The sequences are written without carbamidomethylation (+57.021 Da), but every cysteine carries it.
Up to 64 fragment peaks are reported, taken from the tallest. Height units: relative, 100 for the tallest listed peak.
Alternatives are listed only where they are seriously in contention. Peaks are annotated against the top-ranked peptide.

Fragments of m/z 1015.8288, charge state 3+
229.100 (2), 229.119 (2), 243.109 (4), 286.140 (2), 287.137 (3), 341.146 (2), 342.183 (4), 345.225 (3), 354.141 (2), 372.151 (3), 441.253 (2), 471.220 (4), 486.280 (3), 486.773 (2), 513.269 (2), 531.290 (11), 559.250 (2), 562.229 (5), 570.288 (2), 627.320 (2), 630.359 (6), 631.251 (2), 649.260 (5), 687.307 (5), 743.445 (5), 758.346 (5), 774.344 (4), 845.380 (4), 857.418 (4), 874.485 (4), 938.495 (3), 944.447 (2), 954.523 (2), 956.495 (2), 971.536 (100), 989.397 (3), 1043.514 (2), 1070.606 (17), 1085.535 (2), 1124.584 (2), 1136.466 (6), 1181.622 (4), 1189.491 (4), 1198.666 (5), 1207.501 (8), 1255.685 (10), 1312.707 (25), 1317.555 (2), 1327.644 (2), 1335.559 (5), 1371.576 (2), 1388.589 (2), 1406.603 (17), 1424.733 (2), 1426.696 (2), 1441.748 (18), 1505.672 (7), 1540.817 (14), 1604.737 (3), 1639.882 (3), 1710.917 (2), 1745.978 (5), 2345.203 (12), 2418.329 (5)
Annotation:
y_9+: 971.536
y_13+: 1312.707
y_14+: 1441.748
b_14+: 1406.603
y_10+: 1070.606
y_15+: 1540.817
y_5+: 531.290
y_12+: 1255.685
b_12+: 1207.501
b_15+: 1505.672
y_6+: 630.359
b_11+: 1136.466
b_13+: 1335.559
y_7+: 743.445
y_11+: 1198.666
b_6+: 562.229
int PDQFAQ: 687.307
b_7+: 649.260
y_11-NH3+: 1181.622
int GGQ: 243.109
y_8+: 874.485
int PML: 342.183
b_12-H2O+: 1189.491
b_3+: 287.137
b_10+: 989.397
y_16+: 1639.882
int EGGQ: 372.151
y_3+: 345.225
b_16+: 1604.737
b_7-H2O+: 631.251
int PM: 229.100
int VEG: 286.140
b_14-H2O+: 1388.589
int PDQFA: 559.250
y_9-NH3+: 954.523
int PDQ: 341.146
y_14-NH3+: 1424.733
y_17+: 1710.917
y_26-H2O++: 1327.644
b_13-H2O+: 1317.555
int VE: 229.119
int VPML: 441.253
int PMLVGE: 627.320
Sequence: AQSSGMSPDQFAQAVVEGGQVPMLVGEVAR (confidence 0.99)
Molecular formula: C129H209N37O44S2
Calculated mass: 3044.4696 Da
Error: -1.6 ppm
Cleavages seen: 20 of 29
Protein: Trigger factor (tig, A0ABY3ZBJ6)
Residues: 382-411
Taxon: Streptomyces rimosus
Residues whose order the peaks leave open: A1-S3, S4-M6, P8-Q10, G26-E27, V28-R30

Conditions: Sample source (organism): Streptomyces rimosus subsp. rimosus. The sample: material: cells. enzyme=trypsin. The instrument used was Q Exactive HF. Processing: isotope clusters collapsed and converted to charge 1; other peaks left as measured.